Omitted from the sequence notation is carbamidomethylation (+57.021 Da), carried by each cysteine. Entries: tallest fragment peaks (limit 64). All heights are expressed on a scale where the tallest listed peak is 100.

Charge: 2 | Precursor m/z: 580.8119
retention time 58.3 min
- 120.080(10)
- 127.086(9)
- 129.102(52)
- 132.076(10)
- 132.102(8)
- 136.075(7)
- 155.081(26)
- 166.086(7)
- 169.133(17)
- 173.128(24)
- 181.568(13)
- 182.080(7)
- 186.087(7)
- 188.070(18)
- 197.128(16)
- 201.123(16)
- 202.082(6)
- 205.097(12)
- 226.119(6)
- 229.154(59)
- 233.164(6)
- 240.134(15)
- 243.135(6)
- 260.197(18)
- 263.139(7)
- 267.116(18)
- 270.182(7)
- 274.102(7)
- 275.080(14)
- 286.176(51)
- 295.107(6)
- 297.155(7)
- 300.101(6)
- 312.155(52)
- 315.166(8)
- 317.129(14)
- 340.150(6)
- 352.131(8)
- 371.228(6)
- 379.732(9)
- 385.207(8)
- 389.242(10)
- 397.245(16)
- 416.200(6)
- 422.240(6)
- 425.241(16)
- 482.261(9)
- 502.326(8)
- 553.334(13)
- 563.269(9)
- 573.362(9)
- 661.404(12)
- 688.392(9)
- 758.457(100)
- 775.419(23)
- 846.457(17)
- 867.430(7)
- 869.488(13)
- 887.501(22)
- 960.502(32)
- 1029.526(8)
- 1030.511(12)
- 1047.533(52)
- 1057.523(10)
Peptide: ISNASDALEKL
Certainty: 0.99
Could also be: none
PTMs: none | Protein match: Heat shock protein 75 kDa, mitochondrial (TRAP1, Q12931) | Protein positions: 117-127 | Neutral mass: 1159.609 Da
Annotated peaks: 1047.53 [y10]; 960.50 [y9]; 173.13 [a2]; 775.42 [y7]; 260.20 [y2]; 846.46 [y8]; 201.12 [b2]; 1030.51 [y10-NH3]; 389.24 [y3]; 688.39 [y6]; 573.36 [y5]; 502.33 [y4]; 315.17 [b3]; 1029.53 [b10]; 132.10 [y1]; 297.16 [b3-H2O]; 274.10 [ASD internal]; 371.23 [y3-H2O]

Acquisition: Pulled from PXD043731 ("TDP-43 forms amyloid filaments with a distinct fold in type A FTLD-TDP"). Sampled organism(s): Homo sapiens. Digestion was done with chymotrypsin. The spectra come from Orbitrap Eclipse, and fragmentation was by HCD.